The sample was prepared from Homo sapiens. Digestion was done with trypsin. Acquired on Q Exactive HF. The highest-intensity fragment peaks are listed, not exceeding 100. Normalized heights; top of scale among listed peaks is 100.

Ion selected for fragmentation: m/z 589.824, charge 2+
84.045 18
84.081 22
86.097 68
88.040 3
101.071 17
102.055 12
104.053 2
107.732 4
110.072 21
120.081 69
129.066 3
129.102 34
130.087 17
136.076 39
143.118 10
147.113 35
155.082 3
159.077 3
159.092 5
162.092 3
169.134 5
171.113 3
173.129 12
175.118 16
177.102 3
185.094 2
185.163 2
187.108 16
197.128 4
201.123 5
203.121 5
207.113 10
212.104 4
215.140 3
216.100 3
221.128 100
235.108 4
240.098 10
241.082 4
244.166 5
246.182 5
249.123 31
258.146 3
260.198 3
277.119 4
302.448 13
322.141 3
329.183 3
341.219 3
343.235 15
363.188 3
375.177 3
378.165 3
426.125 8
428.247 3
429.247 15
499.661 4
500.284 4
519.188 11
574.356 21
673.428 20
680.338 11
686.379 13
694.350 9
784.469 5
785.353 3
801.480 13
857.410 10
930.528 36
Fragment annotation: 147.113 (y1+ +K), 246.182 (y2+ +V), 574.356 (y5+ +SQL), 673.428 (y6+ +V), 801.480 (y7+ +Q), 930.528 (y8+ +E), 249.123 (b2+ +TF), 378.165 (b3+ +E), 129.102 (y1-H2O+), 130.087 (y1-NH3+), 784.469 (y7-NH3+), 221.128 (a2+), 187.108 (int. VS), 216.100 (int. SQ), 277.119 (int. FE), 329.183 (int. SQL), 341.219 (int. QLV), 84.045 (Imm-E-H2O), 84.081 (Imm-K-NH3), 86.097 (Imm-L/I), 101.071 (Imm-Q), 102.055 (Imm-E), 120.081 (Imm-F)
Possible sequences: {"TFEQVSQLVK": "confident, 99%"}
Mods: none; Calculated monoisotopic mass: 1177.6343 Da; Bonds covered: 6 of 9; Source protein: Vitamin D-binding protein (GC, P02774); Protein positions: 56-65; Taxon: Homo sapiens